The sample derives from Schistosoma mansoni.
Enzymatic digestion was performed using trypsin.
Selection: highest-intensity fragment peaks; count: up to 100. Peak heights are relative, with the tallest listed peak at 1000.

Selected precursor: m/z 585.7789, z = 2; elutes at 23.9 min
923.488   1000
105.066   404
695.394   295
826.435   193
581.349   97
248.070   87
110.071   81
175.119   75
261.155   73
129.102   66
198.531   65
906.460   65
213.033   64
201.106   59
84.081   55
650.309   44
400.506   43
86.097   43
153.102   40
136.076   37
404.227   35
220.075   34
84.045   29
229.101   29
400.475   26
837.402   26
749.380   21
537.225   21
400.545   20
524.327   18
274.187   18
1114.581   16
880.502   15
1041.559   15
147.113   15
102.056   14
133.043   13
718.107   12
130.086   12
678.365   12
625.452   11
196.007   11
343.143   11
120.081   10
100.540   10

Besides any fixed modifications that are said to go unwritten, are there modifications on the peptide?
Yes. The peptide carries the following: carbamidomethylation on C2.

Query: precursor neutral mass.
Using (m/z − 1.00728) × 2, the mass is 1169.543 Da.

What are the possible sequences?
* SC(+57.02)PMNGHIVR | high

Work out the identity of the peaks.
175.119: y1
274.187: y2
524.327: y4
581.349: y5
695.394: y6
826.435: y7
923.488: y8
248.070: b2
678.365: y6-NH3
906.460: y8-NH3
220.075: a2
201.106: int PM-CO
229.101: int PM
343.143: int PMN
537.225: int PMNGH
650.309: int PMNGHI
86.097: imm(L/I)
110.071: imm(H)
133.043: imm(C(cam))

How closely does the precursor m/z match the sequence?
Against the calculated m/z of 585.7790, the error is -0.1 ppm.